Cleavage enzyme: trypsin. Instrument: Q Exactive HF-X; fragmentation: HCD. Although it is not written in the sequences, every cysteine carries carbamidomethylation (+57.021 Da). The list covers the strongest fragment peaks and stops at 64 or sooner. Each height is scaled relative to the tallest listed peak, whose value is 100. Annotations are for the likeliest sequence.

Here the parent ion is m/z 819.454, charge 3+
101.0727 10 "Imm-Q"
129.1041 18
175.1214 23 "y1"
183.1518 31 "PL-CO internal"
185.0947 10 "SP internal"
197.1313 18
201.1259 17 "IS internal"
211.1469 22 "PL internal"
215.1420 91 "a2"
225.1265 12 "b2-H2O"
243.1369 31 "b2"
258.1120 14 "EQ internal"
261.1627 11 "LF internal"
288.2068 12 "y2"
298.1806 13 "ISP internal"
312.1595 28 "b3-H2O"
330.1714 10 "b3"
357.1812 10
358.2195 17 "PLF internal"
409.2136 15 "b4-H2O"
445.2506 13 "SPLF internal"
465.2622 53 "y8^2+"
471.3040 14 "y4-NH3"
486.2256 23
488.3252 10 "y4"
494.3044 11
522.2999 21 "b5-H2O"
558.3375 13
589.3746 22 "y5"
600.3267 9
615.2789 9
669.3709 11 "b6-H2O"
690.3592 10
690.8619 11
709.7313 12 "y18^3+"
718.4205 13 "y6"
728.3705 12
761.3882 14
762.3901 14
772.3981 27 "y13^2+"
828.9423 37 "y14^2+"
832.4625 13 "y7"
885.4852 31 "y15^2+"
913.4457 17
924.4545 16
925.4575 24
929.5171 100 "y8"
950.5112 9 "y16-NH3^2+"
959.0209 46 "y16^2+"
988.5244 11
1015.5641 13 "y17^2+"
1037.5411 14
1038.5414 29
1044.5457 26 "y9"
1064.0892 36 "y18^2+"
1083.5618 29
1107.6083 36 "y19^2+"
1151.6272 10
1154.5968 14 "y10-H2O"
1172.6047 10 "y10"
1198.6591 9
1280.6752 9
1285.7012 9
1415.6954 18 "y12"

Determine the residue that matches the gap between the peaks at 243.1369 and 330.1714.
A difference of 87.0345 is observed; it matches serine (S), residue mass 87.0320.

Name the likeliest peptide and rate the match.
EISPLFIIKNEQDPNETTVLR, probability 0.99